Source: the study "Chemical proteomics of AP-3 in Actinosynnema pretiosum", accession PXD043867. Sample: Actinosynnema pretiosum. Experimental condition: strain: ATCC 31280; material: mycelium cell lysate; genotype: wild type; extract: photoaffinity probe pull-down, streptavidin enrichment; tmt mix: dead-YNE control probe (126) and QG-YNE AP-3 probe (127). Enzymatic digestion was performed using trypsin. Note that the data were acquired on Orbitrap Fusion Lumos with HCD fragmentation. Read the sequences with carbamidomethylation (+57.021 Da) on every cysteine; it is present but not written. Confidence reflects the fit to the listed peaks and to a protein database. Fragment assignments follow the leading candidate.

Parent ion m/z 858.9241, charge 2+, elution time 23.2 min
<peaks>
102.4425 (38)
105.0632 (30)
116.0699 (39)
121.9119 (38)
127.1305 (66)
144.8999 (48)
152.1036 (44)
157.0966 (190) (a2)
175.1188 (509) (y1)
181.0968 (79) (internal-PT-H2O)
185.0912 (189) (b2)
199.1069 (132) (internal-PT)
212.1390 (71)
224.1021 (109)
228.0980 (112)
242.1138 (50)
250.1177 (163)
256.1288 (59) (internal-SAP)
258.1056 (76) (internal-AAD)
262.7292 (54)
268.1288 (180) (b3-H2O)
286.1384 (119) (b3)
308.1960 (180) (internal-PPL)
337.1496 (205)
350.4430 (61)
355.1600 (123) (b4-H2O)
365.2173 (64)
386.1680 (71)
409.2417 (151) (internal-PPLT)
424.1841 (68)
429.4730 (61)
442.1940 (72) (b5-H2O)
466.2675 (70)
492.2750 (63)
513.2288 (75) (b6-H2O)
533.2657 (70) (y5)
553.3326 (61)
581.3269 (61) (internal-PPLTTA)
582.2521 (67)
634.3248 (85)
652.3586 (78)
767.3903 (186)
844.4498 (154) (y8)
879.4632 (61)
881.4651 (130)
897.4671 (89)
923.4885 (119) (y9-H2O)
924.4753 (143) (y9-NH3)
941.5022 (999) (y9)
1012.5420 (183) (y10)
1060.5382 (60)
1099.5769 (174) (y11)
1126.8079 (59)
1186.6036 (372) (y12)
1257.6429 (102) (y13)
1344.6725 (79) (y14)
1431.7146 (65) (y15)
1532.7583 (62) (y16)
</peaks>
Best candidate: SPTSSASSAPPLTTAADR 0.99
Chemical formula: C70H117N21O29
Monoisotopic mass: 1715.8326 Da
Matched intensity: 66%
Cleavages seen: 11 of 17
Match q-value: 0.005
Protein match: SRPBCC domain-containing protein (KCV87_25035, A0AA45L3E4)
Neutral mass: 1715.834 Da
Termini: one end was not made by the enzyme
Order taken from the database: S1-P2, P11-T13, T14-D17